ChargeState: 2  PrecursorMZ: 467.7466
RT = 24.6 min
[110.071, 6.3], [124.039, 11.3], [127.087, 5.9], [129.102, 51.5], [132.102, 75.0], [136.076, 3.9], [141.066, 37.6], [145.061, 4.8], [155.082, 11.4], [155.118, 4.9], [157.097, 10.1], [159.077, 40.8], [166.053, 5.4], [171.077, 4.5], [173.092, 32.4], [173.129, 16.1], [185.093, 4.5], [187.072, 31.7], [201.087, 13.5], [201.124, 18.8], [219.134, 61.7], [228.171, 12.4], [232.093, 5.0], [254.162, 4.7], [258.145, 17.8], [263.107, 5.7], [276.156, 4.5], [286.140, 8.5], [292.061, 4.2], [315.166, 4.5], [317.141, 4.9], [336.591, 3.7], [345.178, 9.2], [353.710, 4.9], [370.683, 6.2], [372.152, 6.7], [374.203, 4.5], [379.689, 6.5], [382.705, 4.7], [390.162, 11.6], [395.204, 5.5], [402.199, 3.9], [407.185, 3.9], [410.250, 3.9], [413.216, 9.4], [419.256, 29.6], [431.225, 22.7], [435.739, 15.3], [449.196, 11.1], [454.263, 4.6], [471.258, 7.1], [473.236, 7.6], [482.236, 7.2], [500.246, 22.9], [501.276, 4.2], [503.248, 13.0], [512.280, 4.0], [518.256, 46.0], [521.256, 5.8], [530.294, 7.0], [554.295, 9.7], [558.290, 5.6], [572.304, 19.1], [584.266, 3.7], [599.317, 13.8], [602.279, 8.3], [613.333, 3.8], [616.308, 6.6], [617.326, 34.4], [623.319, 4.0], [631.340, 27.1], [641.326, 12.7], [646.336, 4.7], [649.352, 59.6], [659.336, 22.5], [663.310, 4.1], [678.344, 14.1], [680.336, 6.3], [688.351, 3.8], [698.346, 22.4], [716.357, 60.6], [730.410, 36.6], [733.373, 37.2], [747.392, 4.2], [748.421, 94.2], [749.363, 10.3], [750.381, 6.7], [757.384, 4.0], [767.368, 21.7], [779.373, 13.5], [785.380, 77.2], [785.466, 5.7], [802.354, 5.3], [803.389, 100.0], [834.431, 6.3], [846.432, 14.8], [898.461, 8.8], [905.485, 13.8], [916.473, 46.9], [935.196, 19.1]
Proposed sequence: GEVKGTSGSL, almost certain
PTMs: none
Formula: C38H67N11O16
Precursor mass error: +2.1 ppm
Bond coverage: 8 of 9
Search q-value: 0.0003
From protein: Disco-interacting protein 2 homolog B (DIP2B, Q9P265)
Protein positions: 195-204
Protein's organism: Homo sapiens
Order not fixed by the main ion series: G1-E2
Fragment matches: 132.102 = y1, 219.134 = y2, 276.156 = y3, 521.256 = y6, 649.352 = y7, 748.421 = y8, 187.072 = b2, 286.140 = b3, 471.258 = b5, 572.304 = b6, 659.336 = b7, 716.357 = b8, 803.389 = b9, 402.199 = b9^2, 201.124 = y2-H2O, 345.178 = y4-H2O, 503.248 = y6-H2O, 631.340 = y7-H2O, 730.410 = y8-H2O, 554.295 = b6-H2O, 641.326 = b7-H2O, 698.346 = b8-H2O, 785.380 = b9-H2O, 159.077 = a2, 258.145 = a3, 145.061 = SG internal, 228.171 = VK internal, 232.093 = SGS internal, 374.203 = KGTS internal

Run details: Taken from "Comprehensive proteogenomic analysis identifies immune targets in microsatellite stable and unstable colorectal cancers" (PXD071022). Sample from Homo sapiens. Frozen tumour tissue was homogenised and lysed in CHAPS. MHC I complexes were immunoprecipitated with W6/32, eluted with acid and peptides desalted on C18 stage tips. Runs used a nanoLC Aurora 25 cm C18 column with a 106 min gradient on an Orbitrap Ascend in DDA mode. Keep in mind that nobody digested this sample with a protease before measuring it. The data come from Orbitrap Ascend.